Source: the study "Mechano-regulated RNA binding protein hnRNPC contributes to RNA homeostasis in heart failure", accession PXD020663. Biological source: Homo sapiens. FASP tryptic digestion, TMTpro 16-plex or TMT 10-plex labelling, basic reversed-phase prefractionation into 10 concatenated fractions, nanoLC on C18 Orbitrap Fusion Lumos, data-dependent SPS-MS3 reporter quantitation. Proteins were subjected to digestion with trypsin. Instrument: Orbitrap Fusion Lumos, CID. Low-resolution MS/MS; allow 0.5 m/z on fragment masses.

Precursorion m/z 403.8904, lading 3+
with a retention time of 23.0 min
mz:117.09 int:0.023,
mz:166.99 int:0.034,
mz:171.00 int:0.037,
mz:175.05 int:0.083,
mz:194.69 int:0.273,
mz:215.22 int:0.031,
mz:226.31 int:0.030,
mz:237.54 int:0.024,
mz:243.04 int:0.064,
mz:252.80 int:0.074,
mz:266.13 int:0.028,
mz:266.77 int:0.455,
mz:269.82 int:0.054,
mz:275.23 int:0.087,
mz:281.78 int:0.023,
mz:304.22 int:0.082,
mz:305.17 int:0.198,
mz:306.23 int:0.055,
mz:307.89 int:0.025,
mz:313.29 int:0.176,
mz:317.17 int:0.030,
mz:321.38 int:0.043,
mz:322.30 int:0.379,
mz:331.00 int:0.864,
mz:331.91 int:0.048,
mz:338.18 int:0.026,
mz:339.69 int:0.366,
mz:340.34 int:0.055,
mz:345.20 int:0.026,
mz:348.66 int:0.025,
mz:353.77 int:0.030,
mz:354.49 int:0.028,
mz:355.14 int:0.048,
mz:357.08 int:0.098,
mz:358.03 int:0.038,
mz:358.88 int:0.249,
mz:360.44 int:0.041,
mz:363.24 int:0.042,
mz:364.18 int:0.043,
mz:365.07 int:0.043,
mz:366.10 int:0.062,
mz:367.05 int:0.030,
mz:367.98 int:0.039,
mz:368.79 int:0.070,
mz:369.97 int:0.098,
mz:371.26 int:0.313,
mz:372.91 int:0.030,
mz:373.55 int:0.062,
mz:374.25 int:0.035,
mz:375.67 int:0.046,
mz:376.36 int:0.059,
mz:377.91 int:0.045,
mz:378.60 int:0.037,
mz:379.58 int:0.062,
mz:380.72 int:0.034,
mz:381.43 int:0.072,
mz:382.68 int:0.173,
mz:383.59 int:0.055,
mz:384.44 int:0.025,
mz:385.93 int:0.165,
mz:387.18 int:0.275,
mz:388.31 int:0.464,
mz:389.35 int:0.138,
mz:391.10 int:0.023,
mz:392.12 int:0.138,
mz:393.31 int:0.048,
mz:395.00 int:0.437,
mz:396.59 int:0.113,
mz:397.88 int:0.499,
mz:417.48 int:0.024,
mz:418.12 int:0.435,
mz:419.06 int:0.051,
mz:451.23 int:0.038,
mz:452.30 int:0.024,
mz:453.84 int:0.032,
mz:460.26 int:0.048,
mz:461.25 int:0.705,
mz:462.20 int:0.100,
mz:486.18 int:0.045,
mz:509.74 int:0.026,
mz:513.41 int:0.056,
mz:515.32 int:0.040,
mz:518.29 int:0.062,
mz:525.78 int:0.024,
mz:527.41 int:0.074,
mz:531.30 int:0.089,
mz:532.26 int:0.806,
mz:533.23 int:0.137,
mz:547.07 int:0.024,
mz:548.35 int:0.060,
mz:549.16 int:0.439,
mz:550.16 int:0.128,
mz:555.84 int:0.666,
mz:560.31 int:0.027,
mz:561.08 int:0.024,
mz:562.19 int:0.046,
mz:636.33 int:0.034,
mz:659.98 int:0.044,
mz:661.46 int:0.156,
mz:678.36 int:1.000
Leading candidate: VK[+304.2071]EMNER (confident)
Modifications: a TMTpro tag on K2 | Formula: C44[13C]7H89N13[15N]2O16S | Calculated mass: 1208.6508 Da | Share of listed intensity explained: 41% | Observed mass: 1208.649 Da | Stretches of unproven order: none
Annotated peaks:
678.36: y(5)
532.26: b(2)
555.84: y(6)++
397.88: precursor-H2O+++
266.77: b(2)++
549.16: y(4)
418.12: y(3)
339.69: y(5)++
661.46: b(3)
533.23: b(2) M+1
550.16: y(4) M+1
396.59: b(4)++
275.23: y(4)++
175.05: y(1)
304.22: y(2)
419.06: y(3) M+1